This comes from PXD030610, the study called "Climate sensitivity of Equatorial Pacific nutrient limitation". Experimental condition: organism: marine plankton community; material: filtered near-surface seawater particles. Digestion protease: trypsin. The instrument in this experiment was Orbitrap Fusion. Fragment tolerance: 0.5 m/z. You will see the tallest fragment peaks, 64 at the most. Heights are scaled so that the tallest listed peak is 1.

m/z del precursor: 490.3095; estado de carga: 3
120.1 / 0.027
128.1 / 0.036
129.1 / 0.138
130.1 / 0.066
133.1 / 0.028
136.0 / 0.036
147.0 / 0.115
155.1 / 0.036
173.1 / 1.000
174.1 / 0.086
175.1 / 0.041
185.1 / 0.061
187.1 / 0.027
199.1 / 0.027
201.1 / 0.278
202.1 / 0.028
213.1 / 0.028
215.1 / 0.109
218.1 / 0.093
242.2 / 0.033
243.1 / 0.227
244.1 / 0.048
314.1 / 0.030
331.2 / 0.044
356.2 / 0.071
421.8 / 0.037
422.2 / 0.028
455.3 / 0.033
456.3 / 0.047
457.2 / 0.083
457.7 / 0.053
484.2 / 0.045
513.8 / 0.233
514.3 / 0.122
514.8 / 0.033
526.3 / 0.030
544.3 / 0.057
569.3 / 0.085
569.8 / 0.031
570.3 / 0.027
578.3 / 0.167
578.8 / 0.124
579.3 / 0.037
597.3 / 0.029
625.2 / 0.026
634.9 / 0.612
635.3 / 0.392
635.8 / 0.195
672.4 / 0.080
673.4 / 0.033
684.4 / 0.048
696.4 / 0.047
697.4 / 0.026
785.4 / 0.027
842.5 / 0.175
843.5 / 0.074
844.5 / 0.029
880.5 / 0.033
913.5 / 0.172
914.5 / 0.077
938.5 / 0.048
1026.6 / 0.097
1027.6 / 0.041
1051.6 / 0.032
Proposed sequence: TVLELAGIKNVLAK
Posterior probability: 0.99
Modified residues: none
Mass error: +2.9 ppm
Explained intensity: 58%
Backbone bonds with an ion: 11 of 13
Neutral mass: 1467.907 Da
Order not fixed by the main ion series: T1-V2, N10-V11
Labelled peaks:
129.1  y1-18
147.0  y1
173.1  a2
201.1  b2
218.1  y2
331.2  y3
421.8  y8^2+
457.2  y9^2+
513.8  y10^2+
526.3  y5-18
544.3  y5
578.3  y11^2+
634.9  y12^2+
672.4  y6
673.4  y6 isotope
785.4  y7
842.5  y8
843.5  y8 isotope
913.5  y9
914.5  y9 isotope
1026.6  y10
1027.6  y10 isotope